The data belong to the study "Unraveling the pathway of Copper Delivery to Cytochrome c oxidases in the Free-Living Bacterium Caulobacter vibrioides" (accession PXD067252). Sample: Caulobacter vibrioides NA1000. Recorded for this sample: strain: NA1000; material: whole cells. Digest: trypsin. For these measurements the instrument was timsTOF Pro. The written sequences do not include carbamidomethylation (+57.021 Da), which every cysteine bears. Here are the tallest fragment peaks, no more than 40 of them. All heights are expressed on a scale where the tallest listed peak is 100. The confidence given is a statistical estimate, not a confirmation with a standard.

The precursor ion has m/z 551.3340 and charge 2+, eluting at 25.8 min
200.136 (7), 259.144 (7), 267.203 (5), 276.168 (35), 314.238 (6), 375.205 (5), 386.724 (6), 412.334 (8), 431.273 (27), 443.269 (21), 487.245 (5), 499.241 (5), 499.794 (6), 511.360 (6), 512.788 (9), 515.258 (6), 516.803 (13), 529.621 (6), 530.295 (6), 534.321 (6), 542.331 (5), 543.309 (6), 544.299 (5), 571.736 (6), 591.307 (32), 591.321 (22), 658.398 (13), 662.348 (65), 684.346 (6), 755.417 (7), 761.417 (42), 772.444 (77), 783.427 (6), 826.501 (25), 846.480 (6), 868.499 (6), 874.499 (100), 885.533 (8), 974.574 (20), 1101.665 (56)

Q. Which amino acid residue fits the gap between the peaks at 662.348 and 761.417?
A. Spacing 99.069 -> valine (V), residue mass 99.068.

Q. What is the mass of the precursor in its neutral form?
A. In daltons, 1100.653, from (m/z − 1.00728) × 2.

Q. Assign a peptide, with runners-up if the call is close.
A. {"KVLVASLDTR": "almost certain"}

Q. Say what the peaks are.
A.
276.17 y2
591.31 y5
662.35 y6
761.42 y7
874.50 y8
511.36 b5
826.50 b8
259.14 y2-17
487.25 y4-17
542.33 precursor-18^2
1101.67 precursor

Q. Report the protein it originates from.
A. Signal recognition particle protein (srp, A0A0H3CCF4), residues 132 to 141.

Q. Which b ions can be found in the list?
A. b5 and b8.